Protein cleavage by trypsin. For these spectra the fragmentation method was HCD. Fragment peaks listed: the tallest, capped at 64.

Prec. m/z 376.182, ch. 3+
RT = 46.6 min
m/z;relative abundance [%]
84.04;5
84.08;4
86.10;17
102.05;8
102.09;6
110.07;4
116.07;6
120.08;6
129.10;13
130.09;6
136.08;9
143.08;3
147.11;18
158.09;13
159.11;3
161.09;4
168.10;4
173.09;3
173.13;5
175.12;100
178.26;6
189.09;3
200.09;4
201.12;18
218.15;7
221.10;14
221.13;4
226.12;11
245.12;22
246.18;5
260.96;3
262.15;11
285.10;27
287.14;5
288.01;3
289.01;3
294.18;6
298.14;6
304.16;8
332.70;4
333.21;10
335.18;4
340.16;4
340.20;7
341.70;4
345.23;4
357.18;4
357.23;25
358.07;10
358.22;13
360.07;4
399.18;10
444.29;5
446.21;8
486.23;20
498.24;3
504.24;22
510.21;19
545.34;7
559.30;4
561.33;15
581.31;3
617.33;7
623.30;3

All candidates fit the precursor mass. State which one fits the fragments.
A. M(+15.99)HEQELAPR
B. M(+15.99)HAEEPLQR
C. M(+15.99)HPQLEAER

Final answer: C, M(+15.99)HPQLEAER.

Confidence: 0.99
Identified fragments: imm. E-H2O = 84.04; imm. L/I = 86.10; imm. E = 102.05; imm. H = 110.07; y1-NH3 = 158.09; y1 = 175.12; b2-CH4SO = 221.10; b2 = 285.10; y2-NH3 = 287.14; y2 = 304.16; b4-CH4SO = 446.21; y4-H2O = 486.23; y4 = 504.24; b4 = 510.21; b5-CH4SO = 559.30; y5 = 617.33; b5 = 623.30